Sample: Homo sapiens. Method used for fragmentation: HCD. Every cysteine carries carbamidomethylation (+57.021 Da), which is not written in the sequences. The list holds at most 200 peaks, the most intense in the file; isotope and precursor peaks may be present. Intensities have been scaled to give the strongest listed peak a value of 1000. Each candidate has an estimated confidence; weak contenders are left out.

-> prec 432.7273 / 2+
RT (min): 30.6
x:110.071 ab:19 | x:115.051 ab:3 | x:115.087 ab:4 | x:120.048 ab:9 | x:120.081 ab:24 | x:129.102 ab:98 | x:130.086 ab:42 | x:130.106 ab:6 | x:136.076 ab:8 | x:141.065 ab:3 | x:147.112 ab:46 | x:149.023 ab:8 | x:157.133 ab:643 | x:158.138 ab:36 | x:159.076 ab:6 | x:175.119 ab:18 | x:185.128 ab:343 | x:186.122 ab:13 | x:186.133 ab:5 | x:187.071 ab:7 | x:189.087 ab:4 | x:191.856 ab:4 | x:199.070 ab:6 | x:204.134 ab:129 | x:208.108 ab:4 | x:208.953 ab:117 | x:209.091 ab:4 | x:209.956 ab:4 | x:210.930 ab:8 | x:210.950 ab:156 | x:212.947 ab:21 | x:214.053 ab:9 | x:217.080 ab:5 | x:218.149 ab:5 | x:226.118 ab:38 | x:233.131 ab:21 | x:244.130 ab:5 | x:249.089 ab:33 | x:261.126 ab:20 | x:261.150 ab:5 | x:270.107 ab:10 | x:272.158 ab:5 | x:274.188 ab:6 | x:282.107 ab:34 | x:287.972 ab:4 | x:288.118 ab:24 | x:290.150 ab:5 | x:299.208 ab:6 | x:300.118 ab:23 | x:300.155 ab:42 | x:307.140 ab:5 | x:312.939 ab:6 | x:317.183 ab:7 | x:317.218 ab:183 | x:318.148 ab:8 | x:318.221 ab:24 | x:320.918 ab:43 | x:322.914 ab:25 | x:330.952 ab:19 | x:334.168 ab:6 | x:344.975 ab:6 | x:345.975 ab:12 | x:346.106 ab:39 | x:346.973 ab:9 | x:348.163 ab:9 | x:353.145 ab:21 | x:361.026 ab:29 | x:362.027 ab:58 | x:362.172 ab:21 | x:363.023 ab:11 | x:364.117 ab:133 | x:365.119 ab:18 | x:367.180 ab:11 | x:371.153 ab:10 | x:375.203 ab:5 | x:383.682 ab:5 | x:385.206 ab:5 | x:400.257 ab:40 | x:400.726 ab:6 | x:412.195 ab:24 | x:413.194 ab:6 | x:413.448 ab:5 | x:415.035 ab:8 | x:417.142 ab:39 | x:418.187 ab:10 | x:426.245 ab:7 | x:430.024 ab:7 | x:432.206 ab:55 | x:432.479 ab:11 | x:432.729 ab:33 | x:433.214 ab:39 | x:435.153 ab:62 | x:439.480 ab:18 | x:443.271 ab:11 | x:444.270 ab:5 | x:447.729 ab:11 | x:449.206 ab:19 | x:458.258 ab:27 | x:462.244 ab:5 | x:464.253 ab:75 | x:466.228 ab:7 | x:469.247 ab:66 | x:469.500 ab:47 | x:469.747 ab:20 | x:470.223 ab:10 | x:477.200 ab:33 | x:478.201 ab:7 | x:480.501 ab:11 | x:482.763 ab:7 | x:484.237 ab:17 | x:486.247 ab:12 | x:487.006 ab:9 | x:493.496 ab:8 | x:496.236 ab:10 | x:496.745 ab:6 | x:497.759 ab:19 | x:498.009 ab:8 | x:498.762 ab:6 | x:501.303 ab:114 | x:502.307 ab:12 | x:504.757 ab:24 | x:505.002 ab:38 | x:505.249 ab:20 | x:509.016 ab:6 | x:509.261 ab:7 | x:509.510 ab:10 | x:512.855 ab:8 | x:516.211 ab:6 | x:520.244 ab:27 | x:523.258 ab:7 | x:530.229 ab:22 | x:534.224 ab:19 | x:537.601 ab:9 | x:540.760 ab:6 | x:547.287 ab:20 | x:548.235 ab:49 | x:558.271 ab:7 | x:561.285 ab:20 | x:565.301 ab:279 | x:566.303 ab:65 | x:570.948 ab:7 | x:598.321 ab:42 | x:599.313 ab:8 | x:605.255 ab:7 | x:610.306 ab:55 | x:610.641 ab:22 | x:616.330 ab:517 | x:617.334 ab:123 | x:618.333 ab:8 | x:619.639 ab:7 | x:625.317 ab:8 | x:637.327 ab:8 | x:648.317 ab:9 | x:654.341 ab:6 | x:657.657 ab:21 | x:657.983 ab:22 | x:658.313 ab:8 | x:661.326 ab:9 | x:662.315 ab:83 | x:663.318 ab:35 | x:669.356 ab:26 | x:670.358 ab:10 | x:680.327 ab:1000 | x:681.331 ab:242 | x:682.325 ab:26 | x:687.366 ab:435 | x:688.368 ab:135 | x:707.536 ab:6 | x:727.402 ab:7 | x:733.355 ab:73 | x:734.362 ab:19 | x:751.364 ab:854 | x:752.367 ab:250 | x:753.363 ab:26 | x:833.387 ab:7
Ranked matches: {"LADTM[Oxidation]IGK": "almost certain"}
Calculated monoisotopic mass: 863.4423 Da
Intensity explained: 78%
Stretches of unproven order: none
Annotated peaks:
* 129.102 = y1-H2O
* 130.086 = y1-NH3
* 130.106 = y1-H2O 13C
* 147.112 = y1
* 157.133 = a2
* 158.138 = a2 13C
* 159.076 = internal AD-CO
* 185.128 = b2
* 186.122 = y2-H2O
* 186.133 = b2 13C
* 187.071 = internal AD
* 189.087 = internal DT-CO
* 199.070 = internal DT-H2O
* 204.134 = y2
* 217.080 = internal DT
* 233.131 = internal M[Oxidation]I-CO
* 249.089 = internal TM[Oxidation]
* 261.126 = internal M[Oxidation]I
* 270.107 = internal ADT-H2O
* 272.158 = a3
* 288.118 = internal ADT
* 299.208 = y3-H2O
* 300.155 = b3
* 317.218 = y3
* 318.148 = internal M[Oxidation]IG
* 318.221 = y3 13C
* 346.106 = internal DTM[Oxidation]-H2O
* 362.172 = internal TM[Oxidation]I
* 364.117 = internal DTM[Oxidation]
* 365.119 = internal DTM[Oxidation] 13C
* 367.180 = y7-H2O²⁺
* 400.257 = y4-CH4SO
* 400.726 = precursor-CH4SO²⁺
* 432.729 = precursor²⁺
* 435.153 = internal ADTM[Oxidation]
* 464.253 = y4
* 477.200 = internal DTM[Oxidation]I
* 478.201 = internal DTM[Oxidation]I 13C
* 484.237 = b5-CH4SO
* 501.303 = y5-CH4SO
* 502.307 = y5-CH4SO 13C
* 520.244 = a5
* 530.229 = b5-H2O
* 547.287 = y5-H2O
* 548.235 = b5
* 565.301 = y5
* 566.303 = y5 13C
* 616.330 = y6-CH4SO
* 617.334 = y6-CH4SO 13C
* 618.333 = y6-CH4SO 13C2
* 654.341 = b7-CH4SO
* 661.326 = b6
* 662.315 = y6-H2O
* 663.318 = y6-H2O 13C
* 680.327 = y6
* 681.331 = y6 13C
* 687.366 = y7-CH4SO
* 688.368 = y7-CH4SO 13C
* 733.355 = y7-H2O
* 734.362 = y7-H2O 13C
* 751.364 = y7
* 752.367 = y7 13C